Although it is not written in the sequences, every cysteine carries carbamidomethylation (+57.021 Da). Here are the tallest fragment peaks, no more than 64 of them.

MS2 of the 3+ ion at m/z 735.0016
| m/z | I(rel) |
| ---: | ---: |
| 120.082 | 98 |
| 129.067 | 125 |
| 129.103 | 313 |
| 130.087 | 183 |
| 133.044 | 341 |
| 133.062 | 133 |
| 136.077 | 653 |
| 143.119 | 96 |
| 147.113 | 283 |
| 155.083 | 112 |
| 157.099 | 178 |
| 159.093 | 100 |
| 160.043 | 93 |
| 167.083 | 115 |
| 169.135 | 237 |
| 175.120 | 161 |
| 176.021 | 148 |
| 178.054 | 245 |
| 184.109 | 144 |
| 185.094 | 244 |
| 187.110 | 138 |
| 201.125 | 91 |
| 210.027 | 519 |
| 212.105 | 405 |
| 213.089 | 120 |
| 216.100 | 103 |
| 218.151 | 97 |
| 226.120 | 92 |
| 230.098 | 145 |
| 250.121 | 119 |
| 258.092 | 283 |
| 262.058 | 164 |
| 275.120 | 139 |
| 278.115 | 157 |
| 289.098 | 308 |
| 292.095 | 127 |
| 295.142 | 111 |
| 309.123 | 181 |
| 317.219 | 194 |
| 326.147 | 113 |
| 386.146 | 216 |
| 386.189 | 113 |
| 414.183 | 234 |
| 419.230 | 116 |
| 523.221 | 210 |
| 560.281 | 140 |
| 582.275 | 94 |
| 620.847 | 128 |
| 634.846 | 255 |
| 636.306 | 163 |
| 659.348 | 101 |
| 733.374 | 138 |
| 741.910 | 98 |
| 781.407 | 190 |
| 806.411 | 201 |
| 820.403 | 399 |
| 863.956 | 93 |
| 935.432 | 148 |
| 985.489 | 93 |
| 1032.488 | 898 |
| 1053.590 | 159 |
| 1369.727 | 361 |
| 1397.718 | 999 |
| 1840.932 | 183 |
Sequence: VCGPVSVSPCQPDSGACQVAK 90%
Chemical formula: C89H147N27O32S3; Share of listed intensity explained: 30%; Taxon: Homo sapiens
Explained peaks: 129.103 is y_1-H2O, 130.087 is y_1-NH3, 133.044 is immonium C(cam), 147.113 is y_1, 201.125 is y_2-NH3, 216.100 is int. SGA, 218.151 is y_2, 289.098 is int. GAC, 317.219 is y_3, 386.189 is a_4, 414.183 is b_4, 582.275 is b_6-H2O, 733.374 is y_7, 820.403 is y_8, 935.432 is y_9, 1032.488 is y_10

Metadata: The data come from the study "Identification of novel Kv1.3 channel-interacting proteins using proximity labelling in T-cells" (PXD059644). Sample origin: Homo sapiens. Protease: trypsin. The instrument in this experiment was Q Exactive. Peaks come from MaxQuant's processed lists, in which most multiply charged fragments are given as 1+.